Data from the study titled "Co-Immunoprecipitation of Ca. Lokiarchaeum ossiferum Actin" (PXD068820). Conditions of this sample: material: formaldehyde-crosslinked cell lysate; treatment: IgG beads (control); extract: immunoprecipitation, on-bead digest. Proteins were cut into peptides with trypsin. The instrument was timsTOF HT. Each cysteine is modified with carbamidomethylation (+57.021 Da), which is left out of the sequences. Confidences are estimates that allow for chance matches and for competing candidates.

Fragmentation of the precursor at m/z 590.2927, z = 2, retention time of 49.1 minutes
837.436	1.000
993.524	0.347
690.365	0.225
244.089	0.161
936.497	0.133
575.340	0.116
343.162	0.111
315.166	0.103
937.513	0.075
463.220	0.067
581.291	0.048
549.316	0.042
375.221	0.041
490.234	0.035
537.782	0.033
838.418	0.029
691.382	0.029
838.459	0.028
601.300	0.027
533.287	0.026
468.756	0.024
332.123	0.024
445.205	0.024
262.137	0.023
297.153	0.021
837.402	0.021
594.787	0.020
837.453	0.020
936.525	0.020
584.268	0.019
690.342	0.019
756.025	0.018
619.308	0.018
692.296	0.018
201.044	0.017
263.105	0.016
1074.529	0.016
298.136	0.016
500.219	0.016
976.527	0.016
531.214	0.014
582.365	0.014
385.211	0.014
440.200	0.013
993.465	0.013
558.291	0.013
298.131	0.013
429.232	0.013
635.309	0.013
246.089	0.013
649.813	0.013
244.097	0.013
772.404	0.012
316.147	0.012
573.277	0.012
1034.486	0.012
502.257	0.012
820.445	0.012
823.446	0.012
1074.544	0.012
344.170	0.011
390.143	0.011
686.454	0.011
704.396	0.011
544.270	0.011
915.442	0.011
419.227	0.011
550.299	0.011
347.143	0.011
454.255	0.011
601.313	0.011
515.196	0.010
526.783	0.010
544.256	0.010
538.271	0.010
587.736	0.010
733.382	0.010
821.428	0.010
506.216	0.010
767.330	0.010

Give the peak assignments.
262.137 [y2 +DK] | 375.221 [y3 +I] | 575.340 [y5 +SI] | 690.365 [y6 +D] | 837.436 [y7 +F] | 419.227 [y7^2] | 936.497 [y8 +V] | 468.756 [y8^2] | 993.524 [y9 +G] | 244.089 [b3 +DAG] | 343.162 [b4 +V] | 490.234 [b5 +F] | 692.296 [b7 +DS] | 315.166 [a4] | 581.291 [precursor-H2O^2] | 429.232 [internal DSII] | 463.220 [internal FDSI]

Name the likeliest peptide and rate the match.
DAGVFDSIIDK (prob. 0.99)

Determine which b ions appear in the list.
b3, b4, b5 and b7.

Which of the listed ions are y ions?
y2, y3, y5, y6, y7, y8 and y9.

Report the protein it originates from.
Dihydromethanophenazine:CoB--CoM heterodisulfide reductase subunit D (NEF87_004857, A0ABY6HYH4), residues 162 to 172.